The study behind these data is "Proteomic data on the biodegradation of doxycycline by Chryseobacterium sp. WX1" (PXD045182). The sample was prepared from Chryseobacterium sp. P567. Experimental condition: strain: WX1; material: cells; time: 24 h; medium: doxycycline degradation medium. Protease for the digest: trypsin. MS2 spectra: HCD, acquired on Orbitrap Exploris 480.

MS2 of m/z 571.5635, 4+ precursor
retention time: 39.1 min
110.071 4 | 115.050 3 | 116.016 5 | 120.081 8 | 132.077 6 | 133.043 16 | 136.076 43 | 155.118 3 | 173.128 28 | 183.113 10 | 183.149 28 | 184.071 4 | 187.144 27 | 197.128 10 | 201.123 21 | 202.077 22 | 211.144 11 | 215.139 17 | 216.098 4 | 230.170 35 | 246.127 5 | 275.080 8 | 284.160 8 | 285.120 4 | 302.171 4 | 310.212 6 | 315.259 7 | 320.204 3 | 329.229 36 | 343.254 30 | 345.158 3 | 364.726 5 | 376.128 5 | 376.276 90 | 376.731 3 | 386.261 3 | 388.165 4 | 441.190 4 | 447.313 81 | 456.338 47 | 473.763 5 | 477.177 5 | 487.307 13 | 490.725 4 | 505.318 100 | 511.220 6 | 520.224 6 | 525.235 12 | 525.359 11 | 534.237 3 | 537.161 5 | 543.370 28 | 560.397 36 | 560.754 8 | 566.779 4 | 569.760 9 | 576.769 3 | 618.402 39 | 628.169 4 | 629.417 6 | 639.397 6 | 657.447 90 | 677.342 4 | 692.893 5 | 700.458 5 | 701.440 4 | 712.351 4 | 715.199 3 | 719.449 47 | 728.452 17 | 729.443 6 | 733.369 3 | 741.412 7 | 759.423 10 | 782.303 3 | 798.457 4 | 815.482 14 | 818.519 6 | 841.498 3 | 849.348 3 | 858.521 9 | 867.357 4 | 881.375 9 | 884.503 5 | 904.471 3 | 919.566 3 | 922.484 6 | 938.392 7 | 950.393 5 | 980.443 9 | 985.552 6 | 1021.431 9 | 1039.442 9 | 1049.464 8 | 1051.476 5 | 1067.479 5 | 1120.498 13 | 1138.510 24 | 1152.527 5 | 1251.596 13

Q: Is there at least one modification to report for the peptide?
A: Yes. To be listed: a TMT 6/10/11-plex tag on K19.

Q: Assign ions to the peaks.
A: 110.07: imm. H | 173.13: a_2 | 183.11: b_2-H2O | 201.12: b_2 | 230.17: whole tag | 284.16: int TVT-H2O | 302.17: int TVT | 376.28: y_1 | 441.19: b_8(2+) | 487.31: y_2-H2O | 490.73: b_9(2+) | 505.32: y_2 | 525.24: b_10-H2O(2+) | 534.24: b_10(2+) | 560.75: b_11-H2O(2+) | 569.76: b_11(2+) | 618.40: y_3 | 701.44: y_4-H2O | 719.45: y_4 | 733.37: b_14(2+) | 818.52: y_5 | 881.38: b_8 | 919.57: y_6 | 980.44: b_9 | 1049.46: b_10-H2O | 1067.48: b_10 | 1120.50: b_11-H2O | 1138.51: b_11 | 1251.60: b_12

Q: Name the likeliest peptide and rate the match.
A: VTAQNHDDVSALLTVTLEK(+229.16)
Assignment confidence: 0.99
Close rivals: nothing close

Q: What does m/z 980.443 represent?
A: It is b_9 at m/z 980.443: the first 9 residues (VTAQNHDDV), charge 1+.